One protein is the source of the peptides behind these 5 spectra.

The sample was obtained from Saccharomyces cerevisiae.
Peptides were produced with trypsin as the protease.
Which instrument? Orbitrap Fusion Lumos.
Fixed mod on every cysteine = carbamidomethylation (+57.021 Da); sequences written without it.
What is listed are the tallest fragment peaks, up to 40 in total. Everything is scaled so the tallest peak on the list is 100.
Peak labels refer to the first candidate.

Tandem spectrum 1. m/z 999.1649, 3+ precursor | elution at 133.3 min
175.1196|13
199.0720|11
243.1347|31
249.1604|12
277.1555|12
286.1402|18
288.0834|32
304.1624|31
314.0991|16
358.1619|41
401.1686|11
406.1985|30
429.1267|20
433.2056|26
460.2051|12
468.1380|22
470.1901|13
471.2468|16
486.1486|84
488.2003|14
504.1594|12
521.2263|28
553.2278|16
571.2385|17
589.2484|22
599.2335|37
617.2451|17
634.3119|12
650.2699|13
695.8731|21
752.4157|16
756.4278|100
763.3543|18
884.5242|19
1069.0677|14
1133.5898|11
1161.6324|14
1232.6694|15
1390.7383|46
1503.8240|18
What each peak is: 175.12 -> y1; 304.16 -> y2; 433.21 -> y3; 756.43 -> y6; 884.52 -> y7; 1161.63 -> y9; 1232.67 -> y10; 1390.74 -> y12; 695.87 -> y12++; 1503.82 -> y13; 752.42 -> y13++; 1069.07 -> y18++; 1133.59 -> y19++; 504.16 -> b5; 617.25 -> b6; 199.07 -> b2-H2O; 314.10 -> b3-H2O; 429.13 -> b4-H2O; 486.15 -> b5-H2O; 599.23 -> b6-H2O; 589.25 -> a6; 243.13 -> internal-LE; 249.16 -> internal-YL-CO; 277.16 -> internal-YL; 286.14 -> internal-DGL; 288.08 -> internal-DDG; 358.16 -> internal-LED; 401.17 -> internal-DDGL; 406.20 -> internal-LEY; 471.25 -> internal-LEDI; 521.23 -> internal-YLED
Proposed peptide: ESDDGLLEYLEDIIGTANYKPLIEER
Estimated confidence: 0.99

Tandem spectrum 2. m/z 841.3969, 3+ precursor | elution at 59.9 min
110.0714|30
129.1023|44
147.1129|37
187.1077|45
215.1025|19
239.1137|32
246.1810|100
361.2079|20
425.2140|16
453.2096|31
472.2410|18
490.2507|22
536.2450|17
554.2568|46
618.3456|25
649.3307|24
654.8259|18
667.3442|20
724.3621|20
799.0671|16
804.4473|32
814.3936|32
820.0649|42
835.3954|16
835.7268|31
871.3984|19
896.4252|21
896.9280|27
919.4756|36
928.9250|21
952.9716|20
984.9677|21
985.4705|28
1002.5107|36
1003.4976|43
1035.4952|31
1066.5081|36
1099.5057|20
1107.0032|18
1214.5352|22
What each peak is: 147.11 -> y1; 246.18 -> y2; 361.21 -> y3; 490.25 -> y4; 618.35 -> y5; 804.45 -> y7; 919.48 -> y8; 1066.51 -> y9; 654.83 -> y11++; 984.97 -> y17++; 1035.50 -> y18++; 215.10 -> b2; 453.21 -> b4; 554.26 -> b5; 667.34 -> b6; 724.36 -> b7; 871.40 -> b8; 1099.51 -> b10; 1214.54 -> b11; 129.10 -> y1-H2O; 472.24 -> y4-H2O; 1002.51 -> y9-CH4SO; 952.97 -> y17-CH4SO++; 1003.50 -> y18-CH4SO++; 536.25 -> b5-H2O; 649.33 -> b6-H2O; 187.11 -> a2; 425.21 -> a4; 820.06 -> precursor-CH4SO+++; 835.40 -> precursor-H2O+++; 835.73 -> precursor-NH3+++; 239.11 -> internal-TH; 110.07 -> imm(H); 985.47 -> y17++ isotope
Proposed peptide: DVTHTLGM[Oxidation]LDDNKM[Oxidation]DSVKEDVK
Estimated confidence: 0.99

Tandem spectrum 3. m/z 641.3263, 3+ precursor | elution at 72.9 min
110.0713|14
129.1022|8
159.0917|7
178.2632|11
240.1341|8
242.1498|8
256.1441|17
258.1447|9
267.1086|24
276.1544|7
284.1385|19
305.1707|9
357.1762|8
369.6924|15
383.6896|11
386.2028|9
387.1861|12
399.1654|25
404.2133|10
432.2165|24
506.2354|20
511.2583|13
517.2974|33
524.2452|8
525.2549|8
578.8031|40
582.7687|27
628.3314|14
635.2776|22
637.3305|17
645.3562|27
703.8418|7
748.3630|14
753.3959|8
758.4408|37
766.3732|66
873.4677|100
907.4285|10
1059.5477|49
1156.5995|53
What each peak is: 276.15 -> y2; 404.21 -> y3; 517.30 -> y4; 645.36 -> y5; 758.44 -> y6; 873.47 -> y7; 1059.55 -> y8; 1156.60 -> y9; 578.80 -> y9++; 267.11 -> b2; 524.25 -> b4; 637.33 -> b5; 766.37 -> b6; 383.69 -> b6++; 432.22 -> b7++; 525.25 -> b8++; 582.77 -> b9++; 129.10 -> y1-H2O; 258.14 -> y2-H2O; 386.20 -> y3-H2O; 387.19 -> y3-NH3; 628.33 -> y5-NH3; 506.24 -> b4-H2O; 748.36 -> b6-H2O; 242.15 -> internal-LQ; 256.14 -> internal-PW-CO; 284.14 -> internal-PW; 357.18 -> internal-DLQ; 399.17 -> internal-PWD; 753.40 -> internal-PWDLQL; 110.07 -> imm(H); 159.09 -> imm(W)
Proposed peptide: HEKELEPWDLQLQEK
Estimated confidence: 0.99

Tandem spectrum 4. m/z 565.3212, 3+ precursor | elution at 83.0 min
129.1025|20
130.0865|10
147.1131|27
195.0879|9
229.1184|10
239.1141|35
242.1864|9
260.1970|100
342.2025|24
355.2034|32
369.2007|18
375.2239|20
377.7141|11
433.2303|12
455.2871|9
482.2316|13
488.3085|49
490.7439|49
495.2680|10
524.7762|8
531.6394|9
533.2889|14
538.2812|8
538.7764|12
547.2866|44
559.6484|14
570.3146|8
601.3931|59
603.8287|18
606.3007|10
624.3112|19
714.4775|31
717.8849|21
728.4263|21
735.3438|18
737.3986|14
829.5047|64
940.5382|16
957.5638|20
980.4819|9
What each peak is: 147.11 -> y1; 260.20 -> y2; 375.22 -> y3; 488.31 -> y4; 601.39 -> y5; 714.48 -> y6; 829.50 -> y7; 957.56 -> y8; 728.43 -> y12++; 531.64 -> y13+++; 239.11 -> b2; 495.27 -> b4; 624.31 -> b5; 737.40 -> b6; 369.20 -> b6++; 433.23 -> b7++; 980.48 -> b8; 490.74 -> b8++; 547.29 -> b9++; 603.83 -> b10++; 717.88 -> b12++; 129.10 -> y1-H2O; 130.09 -> y1-NH3; 242.19 -> y2-H2O; 940.54 -> y8-NH3; 606.30 -> b5-H2O; 482.23 -> b8-NH3++; 538.28 -> b9-H2O++; 538.78 -> b9-NH3++; 559.65 -> precursor-NH3+++; 229.12 -> internal-DL; 342.20 -> internal-DLI; 455.29 -> internal-DLIL
Proposed peptide: THKQELQDLILDLK
Estimated confidence: 0.99

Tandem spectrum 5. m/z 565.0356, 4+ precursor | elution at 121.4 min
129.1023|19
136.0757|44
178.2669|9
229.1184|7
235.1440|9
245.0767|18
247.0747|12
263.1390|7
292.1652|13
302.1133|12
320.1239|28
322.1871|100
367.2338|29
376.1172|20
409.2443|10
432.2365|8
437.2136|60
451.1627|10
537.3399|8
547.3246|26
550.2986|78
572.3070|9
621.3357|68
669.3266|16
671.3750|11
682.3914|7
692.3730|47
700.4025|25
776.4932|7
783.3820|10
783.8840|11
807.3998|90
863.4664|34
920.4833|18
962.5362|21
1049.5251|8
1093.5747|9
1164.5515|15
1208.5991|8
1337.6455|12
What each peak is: 322.19 -> y2; 437.21 -> y3; 550.30 -> y4; 621.34 -> y5; 692.37 -> y6; 807.40 -> y7; 920.48 -> y8; 1049.53 -> y9; 1164.55 -> y10; 292.17 -> b2; 700.40 -> b6; 863.47 -> b7; 432.24 -> b7++; 962.54 -> b8; 1093.57 -> b9; 1208.60 -> b10; 1337.65 -> b11; 669.33 -> b11++; 783.38 -> b13++; 682.39 -> b6-H2O; 229.12 -> internal-ID; 235.14 -> internal-YV-CO; 245.08 -> internal-DE; 247.07 -> internal-MD; 263.14 -> internal-YV; 376.12 -> internal-MDE; 409.24 -> internal-PTPL; 572.31 -> internal-PTPLY; 671.38 -> internal-PTPLYV; 136.08 -> imm(Y); 783.88 -> b13++ isotope
Proposed peptide: YKPTPLYVMDEIDAALDFR
Estimated confidence: 0.99

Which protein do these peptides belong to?
Structural maintenance of chromosomes protein 4 (SMC4, Q12267).

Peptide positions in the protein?
ESDDGLLEYLEDIIGTANYKPLIEER (318-343), HEKELEPWDLQLQEK (554-568), THKQELQDLILDLK (605-618), DVTHTLGMLDDNKMDSVKEDVK (1121-1142), YKPTPLYVMDEIDAALDFR (1342-1360).

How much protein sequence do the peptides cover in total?
They cover 96 of 1418 residues (7%).